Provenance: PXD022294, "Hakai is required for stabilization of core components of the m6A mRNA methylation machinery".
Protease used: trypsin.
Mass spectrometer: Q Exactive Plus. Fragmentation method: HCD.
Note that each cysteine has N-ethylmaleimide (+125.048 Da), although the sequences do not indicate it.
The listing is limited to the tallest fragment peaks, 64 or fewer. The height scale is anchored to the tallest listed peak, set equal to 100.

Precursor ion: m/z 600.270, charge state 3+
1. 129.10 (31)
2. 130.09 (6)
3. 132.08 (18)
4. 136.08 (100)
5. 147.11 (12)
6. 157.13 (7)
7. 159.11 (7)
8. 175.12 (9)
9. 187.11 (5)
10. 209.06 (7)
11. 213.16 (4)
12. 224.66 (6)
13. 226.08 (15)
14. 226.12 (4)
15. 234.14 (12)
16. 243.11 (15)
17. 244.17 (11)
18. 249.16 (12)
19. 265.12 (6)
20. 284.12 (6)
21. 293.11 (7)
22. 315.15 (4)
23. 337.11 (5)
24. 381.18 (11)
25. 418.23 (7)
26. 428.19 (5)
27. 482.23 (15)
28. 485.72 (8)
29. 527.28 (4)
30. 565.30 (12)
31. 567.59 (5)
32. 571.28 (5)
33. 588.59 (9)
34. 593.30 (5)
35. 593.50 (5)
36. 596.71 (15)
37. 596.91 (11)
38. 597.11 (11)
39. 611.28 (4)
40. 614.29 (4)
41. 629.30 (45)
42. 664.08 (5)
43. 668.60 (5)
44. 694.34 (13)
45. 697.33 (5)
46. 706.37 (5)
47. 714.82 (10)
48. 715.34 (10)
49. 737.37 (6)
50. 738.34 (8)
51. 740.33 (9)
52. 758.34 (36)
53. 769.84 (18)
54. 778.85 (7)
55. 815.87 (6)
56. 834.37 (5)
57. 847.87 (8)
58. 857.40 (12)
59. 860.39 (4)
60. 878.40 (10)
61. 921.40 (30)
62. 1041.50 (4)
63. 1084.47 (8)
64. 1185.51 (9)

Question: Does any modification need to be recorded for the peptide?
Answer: Yes, oxidation on M12.

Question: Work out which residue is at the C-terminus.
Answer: Lysine, symbol K.

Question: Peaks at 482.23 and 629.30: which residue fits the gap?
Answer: The separation is 147.07, consistent with phenylalanine (F) at residue mass 147.07.

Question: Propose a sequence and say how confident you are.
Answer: NQQDKTYYEFTM[Oxidation]SK (prob. 0.99)

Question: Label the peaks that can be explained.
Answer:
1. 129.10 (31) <y1-H2O>
2. 130.09 (6) <y1-NH3>
3. 132.08 (18) <?>
4. 136.08 (100) <imm Y>
5. 147.11 (12) <y1>
6. 157.13 (7) <?>
7. 159.11 (7) <?>
8. 175.12 (9) <?>
9. 187.11 (5) <?>
10. 209.06 (7) <?>
11. 213.16 (4) <?>
12. 224.66 (6) <?>
13. 226.08 (15) <b2-NH3>
14. 226.12 (4) <?>
15. 234.14 (12) <y2>
16. 243.11 (15) <b2>
17. 244.17 (11) <?>
18. 249.16 (12) <?>
19. 265.12 (6) <internal TY>
20. 284.12 (6) <?>
21. 293.11 (7) <internal YE>
22. 315.15 (4) <y5^2>
23. 337.11 (5) <?>
24. 381.18 (11) <y3>
25. 418.23 (7) <y4-CH4SO>
26. 428.19 (5) <?>
27. 482.23 (15) <y4>
28. 485.72 (8) <?>
29. 527.28 (4) <?>
30. 565.30 (12) <y5-CH4SO>
31. 567.59 (5) <?>
32. 571.28 (5) <?>
33. 588.59 (9) <?>
34. 593.30 (5) <?>
35. 593.50 (5) <?>
36. 596.71 (15) <?>
37. 596.91 (11) <?>
38. 597.11 (11) <?>
39. 611.28 (4) <y5-H2O>
40. 614.29 (4) <b5>
41. 629.30 (45) <y5>
42. 664.08 (5) <?>
43. 668.60 (5) <?>
44. 694.34 (13) <y6-CH4SO>
45. 697.33 (5) <b6-H2O>
46. 706.37 (5) <?>
47. 714.82 (10) <y11^2>
48. 715.34 (10) <b6>
49. 737.37 (6) <?>
50. 738.34 (8) <?>
51. 740.33 (9) <y6-H2O>
52. 758.34 (36) <y6>
53. 769.84 (18) <y12-H2O^2>
54. 778.85 (7) <y12^2>
55. 815.87 (6) <?>
56. 834.37 (5) <y13-NH3^2>
57. 847.87 (8) <?>
58. 857.40 (12) <y7-CH4SO>
59. 860.39 (4) <b7-H2O>
60. 878.40 (10) <b7>
61. 921.40 (30) <y7>
62. 1041.50 (4) <?>
63. 1084.47 (8) <y8>
64. 1185.51 (9) <y9>

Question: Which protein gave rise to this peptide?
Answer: Endoribonuclease Dcr-2 (Dcr-2, A1ZAW0), residues 911 to 924; the same sequence is also encoded elsewhere (other genes: 1).

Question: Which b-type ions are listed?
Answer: b2, b5, b6 and b7.

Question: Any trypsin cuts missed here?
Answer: It contains 1, located after K5.